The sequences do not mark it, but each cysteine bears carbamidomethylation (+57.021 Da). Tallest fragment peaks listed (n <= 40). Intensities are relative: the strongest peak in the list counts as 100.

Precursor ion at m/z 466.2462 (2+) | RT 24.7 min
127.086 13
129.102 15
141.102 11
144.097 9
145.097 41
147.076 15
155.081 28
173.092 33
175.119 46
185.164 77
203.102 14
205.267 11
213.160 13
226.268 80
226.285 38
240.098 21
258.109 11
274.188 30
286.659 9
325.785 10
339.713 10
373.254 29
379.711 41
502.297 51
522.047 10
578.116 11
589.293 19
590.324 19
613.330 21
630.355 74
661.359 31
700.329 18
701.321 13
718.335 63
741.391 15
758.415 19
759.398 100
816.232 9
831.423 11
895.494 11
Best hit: ATEQEVVR (99%)
Modified residues: none
Molecular formula: C38H66N12O15
Calculated monoisotopic mass: 930.4771 Da
Intensity explained: 45%
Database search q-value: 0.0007
Ion assignments:
127.086 13 unassigned
129.102 15 unassigned
141.102 11 unassigned
144.097 9 unassigned
145.097 41 a2
147.076 15 unassigned
155.081 28 b2-H2O
173.092 33 b2
175.119 46 y1
185.164 77 unassigned
203.102 14 unassigned
205.267 11 unassigned
213.160 13 unassigned
226.268 80 unassigned
226.285 38 unassigned
240.098 21 EQ-H2O internal
258.109 11 EQ internal
274.188 30 y2
286.659 9 unassigned
325.785 10 unassigned
339.713 10 unassigned
373.254 29 y3
379.711 41 unassigned
502.297 51 y4
522.047 10 unassigned
578.116 11 unassigned
589.293 19 unassigned
590.324 19 unassigned
613.330 21 y5-NH3
630.355 74 y5
661.359 31 unassigned
700.329 18 unassigned
701.321 13 unassigned
718.335 63 unassigned
741.391 15 y6-H2O
758.415 19 unassigned
759.398 100 y6
816.232 9 unassigned
831.423 11 unassigned
895.494 11 unassigned

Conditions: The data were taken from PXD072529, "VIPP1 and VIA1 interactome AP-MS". Species in the dataset: Synechocystis sp. PCC 6803 and Chlamydomonas reinhardtii. Conditions of this sample: extract: co-immunoprecipitation eluate, in-gel trypsin digest. For digestion, trypsin was used. Acquired with HCD fragmentation.